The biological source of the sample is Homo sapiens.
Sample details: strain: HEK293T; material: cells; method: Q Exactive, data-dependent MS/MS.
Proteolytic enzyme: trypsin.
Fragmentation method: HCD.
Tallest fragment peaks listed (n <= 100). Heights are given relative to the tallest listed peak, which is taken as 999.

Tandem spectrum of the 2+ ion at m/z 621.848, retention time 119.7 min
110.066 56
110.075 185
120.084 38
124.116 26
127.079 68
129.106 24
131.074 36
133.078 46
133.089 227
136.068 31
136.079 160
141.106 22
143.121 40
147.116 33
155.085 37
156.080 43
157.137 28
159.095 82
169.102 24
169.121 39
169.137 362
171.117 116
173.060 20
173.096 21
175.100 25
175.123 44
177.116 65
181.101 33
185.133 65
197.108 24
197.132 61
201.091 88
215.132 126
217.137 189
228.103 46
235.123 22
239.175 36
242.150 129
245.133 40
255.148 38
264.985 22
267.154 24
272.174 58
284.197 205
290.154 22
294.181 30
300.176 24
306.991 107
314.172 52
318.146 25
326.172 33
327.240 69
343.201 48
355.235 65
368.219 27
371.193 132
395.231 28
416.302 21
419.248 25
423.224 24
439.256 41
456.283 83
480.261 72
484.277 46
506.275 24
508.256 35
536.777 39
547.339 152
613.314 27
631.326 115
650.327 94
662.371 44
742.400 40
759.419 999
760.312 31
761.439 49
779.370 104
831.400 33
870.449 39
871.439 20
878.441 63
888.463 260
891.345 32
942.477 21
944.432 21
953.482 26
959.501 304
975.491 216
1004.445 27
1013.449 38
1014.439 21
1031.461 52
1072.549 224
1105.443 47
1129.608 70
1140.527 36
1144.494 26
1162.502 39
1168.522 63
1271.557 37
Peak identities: internal-GLA (242.150) | b3+ (284.197) | internal-LAE (314.172) | a4+ (327.240) | b4+ (355.235) | internal-GLAE (371.193) | y3+ (416.302) | a5+ (456.283) | b5+ (484.277) | y4+ (547.339) | internal-PDMLR (613.314) | y5+ (662.371) | y6-NH3+ (742.400) | y6+ (759.419) | y7-H2O+ (870.449) | y7-NH3+ (871.439) | y7+ (888.463) | y8-NH3+ (942.477) | y8+ (959.501) | y10+ (1129.608)
Leading candidate: LGLAEPDMLRK
Reliability: 99%
Modifications: none; Formula: C54H95N15O16S; Matched intensity: 37%; Bonds covered: 7 of 10; Source protein: Origin recognition complex subunit 6 (ORC6, Q9Y5N6)